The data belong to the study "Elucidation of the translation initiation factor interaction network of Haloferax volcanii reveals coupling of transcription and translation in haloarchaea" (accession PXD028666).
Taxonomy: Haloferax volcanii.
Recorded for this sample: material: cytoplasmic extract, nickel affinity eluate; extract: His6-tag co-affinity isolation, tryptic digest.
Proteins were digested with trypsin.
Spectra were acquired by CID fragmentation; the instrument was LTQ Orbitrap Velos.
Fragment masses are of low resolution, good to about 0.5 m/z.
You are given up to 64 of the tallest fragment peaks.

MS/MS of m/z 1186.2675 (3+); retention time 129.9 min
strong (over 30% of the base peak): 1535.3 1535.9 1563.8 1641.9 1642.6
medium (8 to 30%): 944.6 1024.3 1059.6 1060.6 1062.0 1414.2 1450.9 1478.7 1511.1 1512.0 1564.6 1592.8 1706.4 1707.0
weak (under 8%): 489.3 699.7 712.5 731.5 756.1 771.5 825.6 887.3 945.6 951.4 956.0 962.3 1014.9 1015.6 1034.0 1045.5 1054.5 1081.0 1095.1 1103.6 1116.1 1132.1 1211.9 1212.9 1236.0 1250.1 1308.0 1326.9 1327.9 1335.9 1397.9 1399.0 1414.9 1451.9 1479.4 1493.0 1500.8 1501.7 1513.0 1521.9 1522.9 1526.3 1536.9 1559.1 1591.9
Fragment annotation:
489.3 → y5
699.7 → b13^2+
731.5 → y7
756.1 → b14^2+
825.6 → b8-18
944.6 → y9
945.6 → y9 M+1
962.3 → b18^2+
1024.3 → y19^2+
1059.6 → y10
1060.6 → y10 M+1
1062.0 → b30^3+
1211.9 → b11
1212.9 → b11 M+1
1326.9 → b12
1327.9 → b12 M+1
1397.9 → b13
1399.0 → b13 M+1
1414.2 → b26^2+
1450.9 → y13
1451.9 → y13 M+1
1478.7 → b27^2+
1511.1 → b14
1512.0 → b14 M+1
1521.9 → y14
1522.9 → y14 M+1
1563.8 → b29^2+
1591.9 → b30^2+
Ranked matches:
  LVETIGTERVLDALPDEALADYLDGRELGGVEQ, near certain
Modified residues: none
Calculated mass: 3555.7944 Da
Matched intensity: 37%
Cleavages seen: 14 of 32
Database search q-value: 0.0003
Order not shown by the fragments: L1-L11, P15-A18, D21-L23, G25-R26, V31-Q33